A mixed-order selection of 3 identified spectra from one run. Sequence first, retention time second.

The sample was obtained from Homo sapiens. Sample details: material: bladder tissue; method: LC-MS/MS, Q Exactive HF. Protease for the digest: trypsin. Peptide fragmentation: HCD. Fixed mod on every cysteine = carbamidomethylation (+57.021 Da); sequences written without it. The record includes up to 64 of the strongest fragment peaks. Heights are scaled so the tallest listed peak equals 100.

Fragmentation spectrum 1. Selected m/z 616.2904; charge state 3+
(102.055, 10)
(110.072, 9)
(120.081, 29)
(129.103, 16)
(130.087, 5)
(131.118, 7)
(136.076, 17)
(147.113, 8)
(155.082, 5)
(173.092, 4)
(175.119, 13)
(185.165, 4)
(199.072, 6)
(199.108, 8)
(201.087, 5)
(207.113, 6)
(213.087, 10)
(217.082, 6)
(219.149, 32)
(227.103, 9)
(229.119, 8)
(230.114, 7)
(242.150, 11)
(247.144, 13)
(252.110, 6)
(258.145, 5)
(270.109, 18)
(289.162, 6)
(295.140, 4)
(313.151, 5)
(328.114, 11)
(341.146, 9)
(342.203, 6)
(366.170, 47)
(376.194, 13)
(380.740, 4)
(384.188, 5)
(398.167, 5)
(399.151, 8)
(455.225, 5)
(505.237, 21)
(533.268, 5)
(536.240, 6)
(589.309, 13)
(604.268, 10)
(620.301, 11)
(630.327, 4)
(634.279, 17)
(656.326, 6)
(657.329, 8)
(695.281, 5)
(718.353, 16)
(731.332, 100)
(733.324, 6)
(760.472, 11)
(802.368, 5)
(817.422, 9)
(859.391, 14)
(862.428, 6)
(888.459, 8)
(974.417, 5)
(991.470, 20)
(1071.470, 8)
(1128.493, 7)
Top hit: FVSAAATAGPDGAPEESGGR (firm, 99%)
Peaks accounted for: 102.055 -> Imm-E, 120.081 -> Imm-F, 155.082 -> internal GP, 173.092 -> internal AT, 175.119 -> y1, 199.072 -> internal ES-H2O, 199.108 -> internal PE-CO, 213.087 -> internal PD, 217.082 -> internal ES, 219.149 -> a2, 227.103 -> internal PE, 230.114 -> internal SAA, 247.144 -> b2, 258.145 -> internal VSA, 270.109 -> internal GPD, 289.162 -> y3, 341.146 -> internal AGPD, 366.170 -> y7²⁺, 376.194 -> y4, 505.237 -> y5, 536.240 -> y11²⁺, 630.327 -> b7-H2O, 634.279 -> y6, 731.332 -> y7, 802.368 -> y8, 859.391 -> y9, 974.417 -> y10, 1071.470 -> y11, 1128.493 -> y12
RT: 35.4 min

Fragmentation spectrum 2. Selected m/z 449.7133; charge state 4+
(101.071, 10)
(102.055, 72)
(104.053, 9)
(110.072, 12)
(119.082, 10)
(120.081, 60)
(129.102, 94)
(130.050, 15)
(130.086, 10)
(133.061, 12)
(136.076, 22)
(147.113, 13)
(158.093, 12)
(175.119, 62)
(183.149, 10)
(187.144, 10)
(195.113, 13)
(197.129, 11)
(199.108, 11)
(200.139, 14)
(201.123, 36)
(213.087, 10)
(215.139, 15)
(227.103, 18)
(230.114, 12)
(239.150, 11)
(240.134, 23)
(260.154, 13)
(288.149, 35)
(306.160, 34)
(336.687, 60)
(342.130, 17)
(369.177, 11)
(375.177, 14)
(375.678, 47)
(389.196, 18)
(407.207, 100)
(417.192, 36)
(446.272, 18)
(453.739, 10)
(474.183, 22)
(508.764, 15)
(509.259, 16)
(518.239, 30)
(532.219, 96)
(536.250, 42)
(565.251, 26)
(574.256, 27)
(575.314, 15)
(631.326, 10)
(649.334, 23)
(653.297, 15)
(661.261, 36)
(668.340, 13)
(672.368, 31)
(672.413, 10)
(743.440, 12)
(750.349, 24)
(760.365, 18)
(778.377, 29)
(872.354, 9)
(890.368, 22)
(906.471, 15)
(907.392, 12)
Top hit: RMEDETQKELETMR (firm, 99%)
Peaks accounted for: 101.071 -> Imm-Q, 102.055 -> Imm-E, 104.053 -> Imm-M, 158.093 -> y1-NH3, 175.119 -> y1, 230.114 -> internal TQ, 260.154 -> a2, 288.149 -> b2, 306.160 -> y2, 389.196 -> a3, 407.207 -> y3, 417.192 -> b3, 453.739 -> y7²⁺, 474.183 -> internal DETQ, 508.764 -> y8-H2O²⁺, 509.259 -> y8-NH3²⁺, 518.239 -> y4-H2O, 532.219 -> b4, 536.250 -> y4, 565.251 -> b9-H2O²⁺, 574.256 -> b9²⁺, 631.326 -> y5-H2O, 649.334 -> y5, 661.261 -> b5, 760.365 -> y6-H2O, 778.377 -> y6, 872.354 -> b7-H2O, 890.368 -> b7, 906.471 -> y7
RT: 39.5 min

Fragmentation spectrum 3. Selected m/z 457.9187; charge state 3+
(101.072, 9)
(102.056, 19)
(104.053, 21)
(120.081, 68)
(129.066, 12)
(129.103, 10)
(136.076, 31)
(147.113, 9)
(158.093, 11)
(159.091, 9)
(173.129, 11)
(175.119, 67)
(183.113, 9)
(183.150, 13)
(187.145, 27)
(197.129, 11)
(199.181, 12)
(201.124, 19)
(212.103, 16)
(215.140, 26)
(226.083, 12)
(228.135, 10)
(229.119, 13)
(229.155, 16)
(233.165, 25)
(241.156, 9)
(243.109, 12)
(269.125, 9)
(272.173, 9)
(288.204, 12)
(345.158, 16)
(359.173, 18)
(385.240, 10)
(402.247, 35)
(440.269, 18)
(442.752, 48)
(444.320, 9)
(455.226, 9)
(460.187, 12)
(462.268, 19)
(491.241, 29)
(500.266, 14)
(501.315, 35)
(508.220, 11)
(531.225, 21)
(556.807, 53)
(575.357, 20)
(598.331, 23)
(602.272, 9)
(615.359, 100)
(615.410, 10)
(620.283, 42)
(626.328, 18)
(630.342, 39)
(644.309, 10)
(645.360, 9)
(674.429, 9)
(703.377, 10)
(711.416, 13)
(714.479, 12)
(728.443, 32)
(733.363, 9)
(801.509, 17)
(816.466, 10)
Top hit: AGMEAALLNVNLR (firm, 99%)
Peaks accounted for: 101.072 -> a2, 102.056 -> Imm-E, 104.053 -> Imm-M, 129.066 -> b2, 158.093 -> y1-NH3, 175.119 -> y1, 288.204 -> y2, 402.247 -> y3, 460.187 -> b5, 501.315 -> y4, 531.225 -> b6, 598.331 -> y5-NH3, 615.359 -> y5, 644.309 -> b7, 711.416 -> y6-NH3, 728.443 -> y6
RT: 75.5 min